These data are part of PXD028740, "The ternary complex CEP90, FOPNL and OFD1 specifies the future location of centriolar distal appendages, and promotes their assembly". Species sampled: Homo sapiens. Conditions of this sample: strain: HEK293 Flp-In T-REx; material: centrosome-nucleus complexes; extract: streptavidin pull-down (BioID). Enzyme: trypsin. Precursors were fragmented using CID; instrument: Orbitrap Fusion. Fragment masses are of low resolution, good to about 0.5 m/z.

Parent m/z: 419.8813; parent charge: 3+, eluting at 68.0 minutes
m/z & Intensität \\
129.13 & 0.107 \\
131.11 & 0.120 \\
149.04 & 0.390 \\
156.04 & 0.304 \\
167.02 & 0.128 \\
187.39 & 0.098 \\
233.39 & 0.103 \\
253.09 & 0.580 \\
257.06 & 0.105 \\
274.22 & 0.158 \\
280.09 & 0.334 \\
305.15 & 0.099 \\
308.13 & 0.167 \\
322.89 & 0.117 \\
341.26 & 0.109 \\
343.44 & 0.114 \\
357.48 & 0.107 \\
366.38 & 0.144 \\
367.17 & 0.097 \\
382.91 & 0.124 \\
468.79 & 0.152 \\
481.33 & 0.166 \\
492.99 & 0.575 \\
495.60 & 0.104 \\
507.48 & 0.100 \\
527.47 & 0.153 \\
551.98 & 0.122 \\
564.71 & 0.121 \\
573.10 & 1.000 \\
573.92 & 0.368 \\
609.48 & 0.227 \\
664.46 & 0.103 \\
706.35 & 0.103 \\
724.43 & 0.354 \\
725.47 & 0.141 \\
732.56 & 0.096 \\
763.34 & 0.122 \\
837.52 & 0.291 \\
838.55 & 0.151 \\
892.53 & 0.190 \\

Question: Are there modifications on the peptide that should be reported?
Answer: Yes: carbamidomethylation on C2.

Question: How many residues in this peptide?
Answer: It has 10 residues.

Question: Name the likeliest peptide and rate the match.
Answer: LC(cam)FLDKVEPH [firm]

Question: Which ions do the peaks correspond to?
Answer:
156.04,y_1
253.09,y_2
481.33,y_4
609.48,y_5
305.15,y_5^2
724.43,y_6
837.52,y_7
280.09,y_7^3
492.99,y_8^2
573.10,y_9^2
274.22,b_2
551.98,b_9^2
725.47,y_6 iso1
838.55,y_7 iso1